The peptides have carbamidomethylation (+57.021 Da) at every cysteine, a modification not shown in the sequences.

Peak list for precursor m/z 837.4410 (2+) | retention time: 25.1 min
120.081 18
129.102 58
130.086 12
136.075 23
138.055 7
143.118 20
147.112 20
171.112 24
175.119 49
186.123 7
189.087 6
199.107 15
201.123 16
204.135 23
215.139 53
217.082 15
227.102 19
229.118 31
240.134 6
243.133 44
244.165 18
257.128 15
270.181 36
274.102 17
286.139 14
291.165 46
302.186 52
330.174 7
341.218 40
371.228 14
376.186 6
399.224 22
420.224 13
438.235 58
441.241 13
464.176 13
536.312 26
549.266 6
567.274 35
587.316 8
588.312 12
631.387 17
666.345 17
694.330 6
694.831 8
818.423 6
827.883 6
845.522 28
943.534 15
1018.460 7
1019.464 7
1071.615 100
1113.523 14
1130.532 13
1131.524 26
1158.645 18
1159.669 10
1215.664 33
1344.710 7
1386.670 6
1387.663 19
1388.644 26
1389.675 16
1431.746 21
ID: LESEGSPETLTNLRK
Confidence: 0.99
Lower-ranked matches: n/a
Modifications: none | Chemical formula: C70H120N20O27 | Calculated monoisotopic mass: 1672.8632 Da | Intensity explained: 33% | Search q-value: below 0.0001 | Taxon: Homo sapiens | Order taken from the database: L1-E2, P7-E8, T9-L10, T11-R14
Explained peaks:
  147.112 y1+
  631.387 y5+
  845.522 y7+
  1071.615 y9+
  536.312 y9++
  1158.645 y10+
  1215.664 y11+
  1344.710 y12+
  1431.746 y13+
  243.133 b2+
  129.102 y1-H2O+
  130.086 y1-NH3+
  215.139 a2+
  274.102 int SEG

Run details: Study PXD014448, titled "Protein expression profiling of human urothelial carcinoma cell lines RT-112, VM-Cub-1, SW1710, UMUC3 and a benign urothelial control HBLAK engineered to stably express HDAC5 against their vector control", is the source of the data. The analysed material came from Homo sapiens. Cells lysed in urea/thiourea/CHAPS buffer, proteins stacked in acrylamide gel, in-gel trypsin digestion; label-free LC-MS on Ultimate 3000 RSLC with 2 h gradient and Q Exactive Plus, data-dependent top10; MaxQuant LFQ. Digestion of the proteins employed trypsin. Fragmentation mode: HCD.